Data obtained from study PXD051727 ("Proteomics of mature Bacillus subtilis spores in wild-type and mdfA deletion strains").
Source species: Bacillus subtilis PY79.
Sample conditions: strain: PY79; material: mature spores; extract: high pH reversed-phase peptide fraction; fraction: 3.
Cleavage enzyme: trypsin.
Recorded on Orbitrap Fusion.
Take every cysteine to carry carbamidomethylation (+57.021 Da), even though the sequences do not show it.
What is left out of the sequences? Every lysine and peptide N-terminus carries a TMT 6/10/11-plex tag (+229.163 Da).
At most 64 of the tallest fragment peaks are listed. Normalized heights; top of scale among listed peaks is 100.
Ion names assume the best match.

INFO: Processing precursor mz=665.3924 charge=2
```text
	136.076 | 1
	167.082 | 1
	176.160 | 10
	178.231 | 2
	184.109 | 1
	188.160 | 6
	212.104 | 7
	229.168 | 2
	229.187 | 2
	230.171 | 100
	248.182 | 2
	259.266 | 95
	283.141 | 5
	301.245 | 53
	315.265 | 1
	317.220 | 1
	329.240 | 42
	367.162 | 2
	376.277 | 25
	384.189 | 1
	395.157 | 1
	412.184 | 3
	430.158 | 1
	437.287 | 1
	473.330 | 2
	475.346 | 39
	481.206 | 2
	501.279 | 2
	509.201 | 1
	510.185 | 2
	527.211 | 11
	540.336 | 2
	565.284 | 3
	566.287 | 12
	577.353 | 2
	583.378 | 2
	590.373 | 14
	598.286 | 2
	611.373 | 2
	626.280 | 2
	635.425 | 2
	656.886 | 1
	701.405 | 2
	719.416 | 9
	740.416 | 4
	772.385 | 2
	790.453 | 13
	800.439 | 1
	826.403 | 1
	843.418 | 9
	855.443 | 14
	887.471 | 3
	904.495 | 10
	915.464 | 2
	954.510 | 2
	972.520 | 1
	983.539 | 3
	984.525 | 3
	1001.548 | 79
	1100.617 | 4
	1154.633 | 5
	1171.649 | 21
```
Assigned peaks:
- y1, 376.277
- y2, 475.346
- y3, 590.373
- y4, 719.416
- y5, 790.453
- y6, 904.495
- y7, 1001.548
- y7²⁺, 501.279
- b1, 329.240
- b3, 540.336
- b4, 611.373
- b5, 740.416
- b6, 855.443
- b7, 954.510
- y4-H2O, 701.405
- y6-NH3, 887.471
- y7-H2O, 983.539
- y7-NH3, 984.525
- a1, 301.245
- a4, 583.378
- prec-NH3²⁺, 656.886
- int(PN-CO), 184.109
- int(PN), 212.104
- int(PNA), 283.141
- int(PNAE), 412.184
- int(NAED), 430.158
- int(PNAED), 527.211
- int(PNAEDV), 626.280
- cleaved tag, 230.171
Top hit: VPNAEDVK
Probability: 99%
Precursor error: -0.2 ppm
Intensity explained: 69%
Species: Bacillus subtilis
Residues the ladder does not order: none